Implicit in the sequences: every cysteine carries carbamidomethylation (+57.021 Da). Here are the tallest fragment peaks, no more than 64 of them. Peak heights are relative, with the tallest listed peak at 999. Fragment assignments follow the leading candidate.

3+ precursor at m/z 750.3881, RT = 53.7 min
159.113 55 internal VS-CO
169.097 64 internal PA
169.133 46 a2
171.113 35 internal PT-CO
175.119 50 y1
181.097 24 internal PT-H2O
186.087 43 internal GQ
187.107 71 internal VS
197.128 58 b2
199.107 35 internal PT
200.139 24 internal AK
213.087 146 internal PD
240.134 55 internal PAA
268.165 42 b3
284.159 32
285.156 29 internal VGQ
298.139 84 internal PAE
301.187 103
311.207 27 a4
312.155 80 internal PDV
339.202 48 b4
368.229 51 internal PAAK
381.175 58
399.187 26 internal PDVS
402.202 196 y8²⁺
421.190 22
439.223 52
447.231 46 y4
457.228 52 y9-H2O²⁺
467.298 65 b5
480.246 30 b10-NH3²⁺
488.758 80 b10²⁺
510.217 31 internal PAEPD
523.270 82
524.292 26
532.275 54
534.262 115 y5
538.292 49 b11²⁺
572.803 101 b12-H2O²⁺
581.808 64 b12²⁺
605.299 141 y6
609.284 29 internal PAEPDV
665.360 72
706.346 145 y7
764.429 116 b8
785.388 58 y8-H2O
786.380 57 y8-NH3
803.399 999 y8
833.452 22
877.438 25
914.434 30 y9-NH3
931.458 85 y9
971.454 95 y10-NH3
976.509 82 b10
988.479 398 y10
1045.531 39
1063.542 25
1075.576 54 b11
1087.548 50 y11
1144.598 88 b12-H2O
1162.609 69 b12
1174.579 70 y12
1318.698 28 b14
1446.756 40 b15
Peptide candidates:
- VPAAKPAEPDVSVGQPTASSNAR (99%)
Mods: none
Molecular formula: C95H157N29O34
Mass error: -1.0 ppm
Share of listed intensity explained: 88%
Taxon: Ruegeria pomeroyi

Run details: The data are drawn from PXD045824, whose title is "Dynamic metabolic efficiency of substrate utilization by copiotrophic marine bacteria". The study's record names Alteromonas macleodii and Ruegeria pomeroyi DSS-3. The sample: strain: DSS-3; material: cells; medium: glucose + acetate. Cleaved with trypsin. Spectra from Orbitrap Fusion.